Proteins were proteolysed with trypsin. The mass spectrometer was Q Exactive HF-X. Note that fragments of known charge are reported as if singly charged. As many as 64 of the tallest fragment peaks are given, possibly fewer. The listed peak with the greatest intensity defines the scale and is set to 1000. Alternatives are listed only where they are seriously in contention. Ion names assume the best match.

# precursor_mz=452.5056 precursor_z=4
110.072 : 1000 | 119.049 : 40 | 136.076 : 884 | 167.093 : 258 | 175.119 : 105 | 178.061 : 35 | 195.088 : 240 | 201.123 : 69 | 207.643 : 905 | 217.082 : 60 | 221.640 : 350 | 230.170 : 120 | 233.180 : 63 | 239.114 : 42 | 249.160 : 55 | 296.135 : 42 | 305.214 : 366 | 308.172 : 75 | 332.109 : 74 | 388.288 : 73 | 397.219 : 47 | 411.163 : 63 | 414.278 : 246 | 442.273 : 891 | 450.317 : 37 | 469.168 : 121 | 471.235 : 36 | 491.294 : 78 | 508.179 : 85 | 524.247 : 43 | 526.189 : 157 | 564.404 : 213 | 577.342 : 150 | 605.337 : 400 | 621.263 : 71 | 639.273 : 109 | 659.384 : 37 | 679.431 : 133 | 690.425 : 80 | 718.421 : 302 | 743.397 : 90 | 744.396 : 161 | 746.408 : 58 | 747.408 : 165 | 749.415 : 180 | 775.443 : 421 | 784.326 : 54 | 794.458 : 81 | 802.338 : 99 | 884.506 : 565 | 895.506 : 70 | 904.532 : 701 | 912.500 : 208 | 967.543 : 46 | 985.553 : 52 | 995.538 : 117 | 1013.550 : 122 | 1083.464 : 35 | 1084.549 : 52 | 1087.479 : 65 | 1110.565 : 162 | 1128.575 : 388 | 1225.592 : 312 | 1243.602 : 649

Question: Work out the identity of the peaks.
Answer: 564.404 is y2 +IK[TMTpro], 679.431 is y3 +D, 794.458 is y4 +D, 895.506 is y5 +T, 442.273 is b1 +[TMTpro]-H, 221.640 is b1++, 605.337 is b2 +Y, 718.421 is b3 +L, 775.443 is b4 +G, 912.500 is b5 +H, 1013.550 is b6 +T, 1128.575 is b7 +D, 1243.602 is b8 +D, 995.538 is b6-H2O, 1110.565 is b7-H2O, 1225.592 is b8-H2O, 414.278 is a1, 577.342 is a2, 690.425 is a3, 884.506 is a5, 985.553 is a6, 167.093 is GH-CO internal, 195.088 is GH internal, 217.082 is TD internal, 239.114 is HT internal, 296.135 is GHT internal, 308.172 is LGH internal, 332.109 is TDD internal, 411.163 is GHTD internal, 469.168 is HTDD internal, 471.235 is YLGH internal, 110.072 is imm H, 136.076 is imm Y, 305.214 is whole tag

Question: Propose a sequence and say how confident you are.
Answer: [TMTpro]-HYLGHTDDIK[TMTpro], probability 0.99

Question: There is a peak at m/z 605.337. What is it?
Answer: m/z: 605.337 | Ion: b2 | Description: the first 2 residues (HY), charge 1+

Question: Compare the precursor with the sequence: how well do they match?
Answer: A theoretical m/z of 452.5053 puts the error at +0.6 ppm.

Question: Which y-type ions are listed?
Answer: y2, y3, y4 and y5.

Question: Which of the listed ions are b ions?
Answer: b1, b2, b3, b4, b5, b6, b7 and b8.